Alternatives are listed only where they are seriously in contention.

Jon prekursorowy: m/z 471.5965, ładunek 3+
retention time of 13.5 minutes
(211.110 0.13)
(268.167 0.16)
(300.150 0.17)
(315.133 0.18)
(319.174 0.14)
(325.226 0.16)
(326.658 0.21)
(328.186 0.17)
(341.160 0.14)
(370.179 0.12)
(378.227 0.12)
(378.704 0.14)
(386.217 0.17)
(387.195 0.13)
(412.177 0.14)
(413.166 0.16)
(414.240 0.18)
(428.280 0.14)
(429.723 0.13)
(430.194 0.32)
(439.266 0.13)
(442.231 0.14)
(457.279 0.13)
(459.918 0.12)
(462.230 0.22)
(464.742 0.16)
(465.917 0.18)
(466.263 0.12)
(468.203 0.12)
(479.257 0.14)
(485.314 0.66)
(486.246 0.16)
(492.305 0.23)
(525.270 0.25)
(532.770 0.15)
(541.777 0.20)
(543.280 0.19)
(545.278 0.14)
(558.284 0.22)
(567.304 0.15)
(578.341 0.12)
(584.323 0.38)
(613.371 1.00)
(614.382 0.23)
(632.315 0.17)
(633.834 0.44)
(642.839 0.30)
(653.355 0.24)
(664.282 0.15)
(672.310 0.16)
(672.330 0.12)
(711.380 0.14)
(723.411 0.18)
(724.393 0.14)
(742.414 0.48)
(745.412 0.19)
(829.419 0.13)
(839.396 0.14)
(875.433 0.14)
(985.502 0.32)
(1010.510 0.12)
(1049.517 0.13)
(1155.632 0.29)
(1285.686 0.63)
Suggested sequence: KEGDKLEGAGPIAK - secure
Chemical formula: C61H105N17O21; Theoretical neutral mass: 1411.7671 Da; Precursor mass error: +0.4 ppm; Species: Brucella abortus; Observed mass: 1411.768 Da; Order not fixed by the main ion series: G3-D4, G8-A9, I12-A13
Annotation: 268.167 int GPI | 412.177 b4-H2O | 413.166 b4-NH3 | 428.280 y4 | 430.194 b4 | 464.742 b9^2 | 465.917 precursor-NH3^3 | 485.314 y5 | 492.305 y10^2 | 532.770 b11-H2O^2 | 541.777 b11^2 | 558.284 b5 | 613.371 y7 | 633.834 b13^2 | 642.839 y13^2 | 653.355 b6-H2O | 724.393 y8-H2O | 742.414 y8 | 985.502 b10 | 1155.632 y12

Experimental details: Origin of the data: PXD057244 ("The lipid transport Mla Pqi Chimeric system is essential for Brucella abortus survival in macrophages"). Species sampled: Brucella abortus. The sample: material: cell lysate; extract: Strep-tag affinity pull-down of MpcA (MagStrep XT beads). Protease for the digest: trypsin. Spectrometer: timsTOF Pro.